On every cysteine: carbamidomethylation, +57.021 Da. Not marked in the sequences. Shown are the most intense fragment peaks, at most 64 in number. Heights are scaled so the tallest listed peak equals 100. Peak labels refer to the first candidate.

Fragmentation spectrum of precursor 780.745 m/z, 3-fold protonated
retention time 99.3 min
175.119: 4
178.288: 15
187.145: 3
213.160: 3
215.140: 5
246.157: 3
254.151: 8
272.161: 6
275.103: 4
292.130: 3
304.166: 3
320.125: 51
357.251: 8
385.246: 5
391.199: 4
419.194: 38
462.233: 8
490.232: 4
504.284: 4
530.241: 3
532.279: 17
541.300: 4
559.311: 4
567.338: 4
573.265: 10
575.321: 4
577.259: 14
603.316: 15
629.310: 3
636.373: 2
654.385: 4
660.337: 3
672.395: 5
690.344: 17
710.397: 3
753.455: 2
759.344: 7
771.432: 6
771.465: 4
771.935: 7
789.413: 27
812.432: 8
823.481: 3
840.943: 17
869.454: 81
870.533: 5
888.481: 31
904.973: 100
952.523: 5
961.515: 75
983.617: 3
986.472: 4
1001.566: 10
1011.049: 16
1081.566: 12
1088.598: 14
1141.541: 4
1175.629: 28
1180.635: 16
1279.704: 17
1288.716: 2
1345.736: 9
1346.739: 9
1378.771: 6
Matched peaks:
  175.119 y1
  213.160 internal VI
  246.157 y2
  292.130 a3
  304.166 internal GFV
  320.125 b3
  391.199 a4
  419.194 b4
  504.284 a5
  532.279 b5
  567.338 y5
  575.321 a6
  603.316 b6
  660.337 b7
  710.397 y6
  812.432 y15 2+
  823.481 y7
  840.943 y16 2+
  869.454 y17 2+
  904.973 y18 2+
  952.523 y8
  961.515 y19 2+
  1011.049 y20 2+
  1081.566 y9
  1180.635 y10
  1279.704 y11
  1378.771 y12
Putative peptide: DGFVIAGGGGMVVVEELE(+14.02)HALAR, 0.90
Formula: C103H166N28O32S; Calculated mass: 2339.1944 Da; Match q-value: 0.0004; Protein: 3-oxoacyl-[acyl-carrier-protein] synthase 1 (fabB, P0A953); Location: 227-249; Protein's organism: Escherichia coli; Order not shown by the fragments: D1-F3, G9-M11, H19-L21

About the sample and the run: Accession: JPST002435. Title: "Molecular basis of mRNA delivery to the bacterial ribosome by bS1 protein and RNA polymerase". Taxon: Escherichia coli. Whole-cell cross-linking of E. coli, RpoB pull-down, digestion, peptide size-exclusion chromatography fractionation; LC-MS/MS on Orbitrap Fusion Lumos. Sample details: fraction: peptide SEC fraction 7. Proteolytic enzyme: trypsin. The measurements used Orbitrap Fusion Lumos as the mass spectrometer and HCD for fragmentation.